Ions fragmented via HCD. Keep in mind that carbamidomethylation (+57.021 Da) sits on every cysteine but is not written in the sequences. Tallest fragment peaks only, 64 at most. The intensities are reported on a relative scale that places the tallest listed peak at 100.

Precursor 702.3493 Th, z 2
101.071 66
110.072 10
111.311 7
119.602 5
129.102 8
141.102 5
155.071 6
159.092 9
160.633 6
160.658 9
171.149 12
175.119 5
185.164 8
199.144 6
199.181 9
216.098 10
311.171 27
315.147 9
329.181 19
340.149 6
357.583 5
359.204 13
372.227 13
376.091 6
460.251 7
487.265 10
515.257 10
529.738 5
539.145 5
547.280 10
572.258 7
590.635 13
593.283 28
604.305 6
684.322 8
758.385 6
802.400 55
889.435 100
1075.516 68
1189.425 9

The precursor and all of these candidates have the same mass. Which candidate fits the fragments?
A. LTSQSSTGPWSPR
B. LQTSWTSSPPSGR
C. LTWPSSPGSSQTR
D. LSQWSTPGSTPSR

D, peptide LSQWSTPGSTPSR. Matched ions (b and y): 3 for A, 1 for B, 1 for C and 10 for D.

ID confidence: very strong
Identified fragments: 889.435 is y9 | 1075.516 is y10 | 101.071 is imm Q | 802.400 is y8 | 593.283 is y11-H2O++ | 311.171 is b3-H2O | 329.181 is b3 | 359.204 is y3 | 547.280 is y5 | 216.098 is int. SQ | 487.265 is a4 | 515.257 is b4 | 315.147 is int. QW | 159.092 is imm W | 684.322 is y7-NH3 | 460.251 is y4 | 604.305 is y6 | 175.119 is y1